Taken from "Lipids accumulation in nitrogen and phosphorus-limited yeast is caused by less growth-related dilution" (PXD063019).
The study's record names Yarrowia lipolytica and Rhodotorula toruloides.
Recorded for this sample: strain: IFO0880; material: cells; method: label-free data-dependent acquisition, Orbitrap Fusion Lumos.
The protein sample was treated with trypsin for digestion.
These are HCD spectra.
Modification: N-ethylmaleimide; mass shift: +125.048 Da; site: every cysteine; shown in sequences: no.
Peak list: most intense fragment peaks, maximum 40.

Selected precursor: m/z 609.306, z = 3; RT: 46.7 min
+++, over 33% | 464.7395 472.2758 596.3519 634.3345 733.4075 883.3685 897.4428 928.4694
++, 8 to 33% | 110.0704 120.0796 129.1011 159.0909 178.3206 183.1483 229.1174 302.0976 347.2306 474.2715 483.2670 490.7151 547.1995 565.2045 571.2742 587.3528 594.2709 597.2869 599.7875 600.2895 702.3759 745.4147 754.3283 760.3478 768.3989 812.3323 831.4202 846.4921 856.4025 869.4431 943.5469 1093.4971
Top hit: AWTHSDNAPIVATDSIK (fairly high, 90%)
Modified residues: none
Intensity explained: 36%
Bonds covered: 6 of 16
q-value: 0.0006
Order taken from the database: A1-N7, A12-D14, S15-K17
Peak identities:
347.23 y3 +SIK
634.33 y6 +ATD
733.41 y7 +V
846.49 y8 +I
943.55 y9 +P
472.28 y9 2+
812.33 b7
883.37 b8 +A
490.72 b9 2+ +P
1093.50 b10 +I
129.10 y1-H2O
110.07 imm. H
159.09 imm. W
Looks chimeric with: RPASAIDGEPEDLGLER, charge 3, m/z 608.97; its peaks: b5 483.27, y5 587.35, b6 596.35, y6 702.38, b8 768.40, y7 831.42, b9 897.44, y8 928.47